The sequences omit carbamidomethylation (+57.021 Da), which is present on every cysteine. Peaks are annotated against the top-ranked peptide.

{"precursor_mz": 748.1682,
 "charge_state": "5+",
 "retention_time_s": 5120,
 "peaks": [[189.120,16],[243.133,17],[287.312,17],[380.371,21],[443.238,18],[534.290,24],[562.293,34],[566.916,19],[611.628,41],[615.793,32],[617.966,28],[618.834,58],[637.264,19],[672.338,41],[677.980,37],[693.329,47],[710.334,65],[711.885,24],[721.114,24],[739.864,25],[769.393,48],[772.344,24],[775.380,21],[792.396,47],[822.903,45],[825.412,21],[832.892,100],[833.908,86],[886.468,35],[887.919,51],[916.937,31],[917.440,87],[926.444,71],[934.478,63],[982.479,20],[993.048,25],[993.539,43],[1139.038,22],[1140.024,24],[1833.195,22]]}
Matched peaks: y11²⁺ = 615.793; y12²⁺ = 672.338; b7 = 693.329; b15²⁺ = 739.864; b16²⁺ = 775.380; b8 = 792.396; y15²⁺ = 822.903; b17²⁺ = 832.892; b19-H2O²⁺ = 916.937; b19-NH3²⁺ = 917.440; b20²⁺ = 982.479; b23-H2O²⁺ = 1139.038
Likeliest peptide: HVGDLGNVTADKDGVADVSIEDSVISLSGDH(+15.99)CIIGR
How sure: 35%

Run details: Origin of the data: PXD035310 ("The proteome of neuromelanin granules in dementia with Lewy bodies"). Organism of origin: Homo sapiens. Protease: trypsin. Run on Orbitrap Fusion Lumos, fragmented with HCD.